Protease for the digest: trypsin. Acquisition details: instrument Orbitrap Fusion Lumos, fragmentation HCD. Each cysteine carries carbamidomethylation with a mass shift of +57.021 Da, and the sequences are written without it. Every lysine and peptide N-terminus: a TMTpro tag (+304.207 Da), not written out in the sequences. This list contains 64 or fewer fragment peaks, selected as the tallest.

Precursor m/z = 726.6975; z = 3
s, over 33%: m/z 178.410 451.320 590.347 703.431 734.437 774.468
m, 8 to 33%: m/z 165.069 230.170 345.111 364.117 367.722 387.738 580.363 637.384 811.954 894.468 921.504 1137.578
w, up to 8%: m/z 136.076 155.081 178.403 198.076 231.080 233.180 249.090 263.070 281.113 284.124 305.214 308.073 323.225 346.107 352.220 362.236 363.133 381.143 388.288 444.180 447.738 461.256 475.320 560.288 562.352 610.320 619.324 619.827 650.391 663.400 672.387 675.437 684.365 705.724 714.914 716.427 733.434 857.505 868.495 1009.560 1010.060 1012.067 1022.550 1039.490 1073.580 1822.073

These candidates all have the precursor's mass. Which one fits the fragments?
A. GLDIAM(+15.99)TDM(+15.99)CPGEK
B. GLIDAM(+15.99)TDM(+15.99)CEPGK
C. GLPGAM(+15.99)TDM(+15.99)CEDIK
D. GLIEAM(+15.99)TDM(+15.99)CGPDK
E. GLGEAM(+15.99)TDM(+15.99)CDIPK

A, i.e. GLDIAM(+15.99)TDM(+15.99)CPGEK.

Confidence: firm, 99%
Marked peaks: int(PG) at 155.081, int(M(+15.99)T-H2O) at 231.080, int(M(+15.99)T) at 249.090, int(DM(+15.99)) at 263.070, int(PGE) at 284.124, cleaved tag at 305.214, int(M(+15.99)C) at 308.073, int(M(+15.99)TD-H2O) at 346.107, b_1 at 362.236, int(M(+15.99)TD) at 364.117, y_4++ at 367.722, y_5++ at 447.738, y_1 at 451.320, b_2 at 475.320, a_3 at 562.352, y_2 at 580.363, b_3 at 590.347, y_3 at 637.384, a_4 at 675.437, b_4 at 703.431, y_4-H2O at 716.427, y_4 at 734.437, b_5 at 774.468, b_6-CH4SO at 857.505, y_5 at 894.468, b_6 at 921.504, b_7 at 1022.550, b_8-CH4SO at 1073.580, b_8 at 1137.578